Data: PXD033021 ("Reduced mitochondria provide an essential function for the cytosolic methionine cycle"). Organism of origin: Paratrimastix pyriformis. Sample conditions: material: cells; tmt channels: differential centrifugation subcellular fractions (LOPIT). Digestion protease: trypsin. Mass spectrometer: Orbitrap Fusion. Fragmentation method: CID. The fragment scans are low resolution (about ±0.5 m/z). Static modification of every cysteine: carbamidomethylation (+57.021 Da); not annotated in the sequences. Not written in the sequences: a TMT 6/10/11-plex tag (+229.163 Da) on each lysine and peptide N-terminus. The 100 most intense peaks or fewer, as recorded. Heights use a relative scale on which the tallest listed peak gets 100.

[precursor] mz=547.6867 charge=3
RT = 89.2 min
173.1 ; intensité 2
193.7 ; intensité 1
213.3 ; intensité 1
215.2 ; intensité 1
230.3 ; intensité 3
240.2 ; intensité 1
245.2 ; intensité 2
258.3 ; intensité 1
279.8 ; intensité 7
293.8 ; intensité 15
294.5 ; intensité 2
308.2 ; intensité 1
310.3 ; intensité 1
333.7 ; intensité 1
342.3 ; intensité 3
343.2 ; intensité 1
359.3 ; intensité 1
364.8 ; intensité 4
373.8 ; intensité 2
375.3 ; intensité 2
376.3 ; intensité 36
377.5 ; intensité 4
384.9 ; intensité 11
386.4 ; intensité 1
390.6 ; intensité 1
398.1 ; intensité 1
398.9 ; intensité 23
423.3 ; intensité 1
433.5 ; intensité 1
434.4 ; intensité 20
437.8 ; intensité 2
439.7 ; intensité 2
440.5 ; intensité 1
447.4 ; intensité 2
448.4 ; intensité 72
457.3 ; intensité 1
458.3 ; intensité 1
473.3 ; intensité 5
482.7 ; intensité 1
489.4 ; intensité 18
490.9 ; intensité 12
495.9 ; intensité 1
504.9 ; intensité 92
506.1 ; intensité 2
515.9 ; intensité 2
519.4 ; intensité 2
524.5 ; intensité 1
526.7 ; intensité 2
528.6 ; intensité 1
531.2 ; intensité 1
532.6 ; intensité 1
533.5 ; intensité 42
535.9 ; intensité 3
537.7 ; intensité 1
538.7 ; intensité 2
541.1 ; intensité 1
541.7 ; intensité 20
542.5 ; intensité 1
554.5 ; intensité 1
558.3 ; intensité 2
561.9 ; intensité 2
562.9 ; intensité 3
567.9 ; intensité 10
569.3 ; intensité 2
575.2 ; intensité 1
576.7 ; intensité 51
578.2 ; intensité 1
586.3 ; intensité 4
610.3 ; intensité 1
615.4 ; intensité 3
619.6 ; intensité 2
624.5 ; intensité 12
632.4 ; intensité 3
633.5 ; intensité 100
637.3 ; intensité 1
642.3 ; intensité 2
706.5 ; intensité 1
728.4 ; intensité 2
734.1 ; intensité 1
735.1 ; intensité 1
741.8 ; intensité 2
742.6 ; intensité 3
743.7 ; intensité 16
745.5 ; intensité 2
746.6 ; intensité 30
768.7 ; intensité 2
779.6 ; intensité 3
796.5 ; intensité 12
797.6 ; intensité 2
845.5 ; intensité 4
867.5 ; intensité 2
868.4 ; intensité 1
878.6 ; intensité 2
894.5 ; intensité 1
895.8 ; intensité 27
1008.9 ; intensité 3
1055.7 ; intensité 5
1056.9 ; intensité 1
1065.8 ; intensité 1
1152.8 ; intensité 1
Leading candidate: RAEPLVLGSLK (confidence 99%)
Modified residues: only the fixed ones
Theoretical neutral mass: 1640.0391 Da
Precursor mass error: -0.5 ppm
Intensity explained: 78%
Bond coverage: 8 of 10
Fragment annotation: 376.3 y1 +K, 489.4 y2 +L, 576.7 y3 +S, 746.6 y5 +LG, 373.8 y5^2, 845.5 y6 +V, 1055.7 y8 +PL, 586.3 b3 +RAE, 293.8 b3^2, 342.3 b4^2 +P, 796.5 b5 +L, 398.9 b5^2, 895.8 b6 +V, 448.4 b6^2, 1008.9 b7 +L, 504.9 b7^2, 533.5 b8^2 +G, 615.4 y4-H2O, 364.8 y5-H2O^2, 619.6 y10-H2O^2, 878.6 b6-NH3, 567.9 b9-H2O^2, 624.5 b10-H2O^2, 633.5 y4 or b10^2, 541.7 p-H2O^3, 377.5 y1 M+1, 797.6 b5 M+1, 1056.9 y8 M+1